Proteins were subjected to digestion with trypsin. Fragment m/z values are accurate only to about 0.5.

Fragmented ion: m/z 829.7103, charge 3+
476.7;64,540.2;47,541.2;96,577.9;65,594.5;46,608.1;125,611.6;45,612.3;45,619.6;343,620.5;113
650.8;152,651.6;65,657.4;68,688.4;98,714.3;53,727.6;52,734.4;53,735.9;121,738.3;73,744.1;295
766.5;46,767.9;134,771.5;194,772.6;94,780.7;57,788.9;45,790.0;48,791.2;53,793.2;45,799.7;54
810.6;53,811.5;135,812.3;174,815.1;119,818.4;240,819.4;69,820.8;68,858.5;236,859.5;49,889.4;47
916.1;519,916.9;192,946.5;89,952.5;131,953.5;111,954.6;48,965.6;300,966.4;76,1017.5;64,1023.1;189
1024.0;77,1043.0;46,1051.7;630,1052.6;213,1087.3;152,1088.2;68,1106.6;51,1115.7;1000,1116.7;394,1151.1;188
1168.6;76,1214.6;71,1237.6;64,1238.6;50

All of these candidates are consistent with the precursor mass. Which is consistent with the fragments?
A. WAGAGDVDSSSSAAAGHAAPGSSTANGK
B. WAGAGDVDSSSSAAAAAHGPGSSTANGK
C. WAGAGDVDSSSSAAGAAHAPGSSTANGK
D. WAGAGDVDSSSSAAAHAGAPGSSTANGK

Answer: D (WAGAGDVDSSSSAAAHAGAPGSSTANGK).

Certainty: almost certain, 99%
Identified fragments:
ion	m/z
b6-H2O	540.2
b7	657.4
b16++	735.9
y27+++	767.9
y18++ or b17++	771.5
y19++	815.1
y9	818.4
y9 isotope	819.4
y20++	858.5
y10	889.4
y21++	916.1
y11 or b10	946.5
y22++	965.6
y12	1017.5
y23++	1023.1
y24++	1051.7
y25++	1087.3
y26++	1115.7
y27++	1151.1